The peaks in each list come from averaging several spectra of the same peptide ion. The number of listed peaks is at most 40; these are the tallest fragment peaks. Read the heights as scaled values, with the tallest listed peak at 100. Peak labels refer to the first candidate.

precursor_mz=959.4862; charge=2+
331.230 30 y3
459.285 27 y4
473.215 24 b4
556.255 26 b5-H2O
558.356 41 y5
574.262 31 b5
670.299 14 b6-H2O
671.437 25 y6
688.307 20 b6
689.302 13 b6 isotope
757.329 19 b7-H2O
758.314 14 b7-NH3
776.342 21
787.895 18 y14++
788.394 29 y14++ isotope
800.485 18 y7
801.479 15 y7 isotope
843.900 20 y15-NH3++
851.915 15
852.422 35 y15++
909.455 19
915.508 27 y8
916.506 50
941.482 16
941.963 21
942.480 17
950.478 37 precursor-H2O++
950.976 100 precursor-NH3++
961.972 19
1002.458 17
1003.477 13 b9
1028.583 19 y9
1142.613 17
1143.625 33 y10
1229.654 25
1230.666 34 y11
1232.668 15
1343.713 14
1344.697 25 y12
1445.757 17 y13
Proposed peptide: TLEETNSN[Deamidated]LDEIVQLAK [90%] or TLEETN[Deamidated]SNLDEIVQLAK [10%]
Modifications: deamidation on N8 | Molecular formula: C81H136N20O33 | Explained intensity: 73% | Order not fixed by the main ion series: T1-L2, L15-K17

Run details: The sample analysed here came from Zea mays. Fragment ions were generated by CID.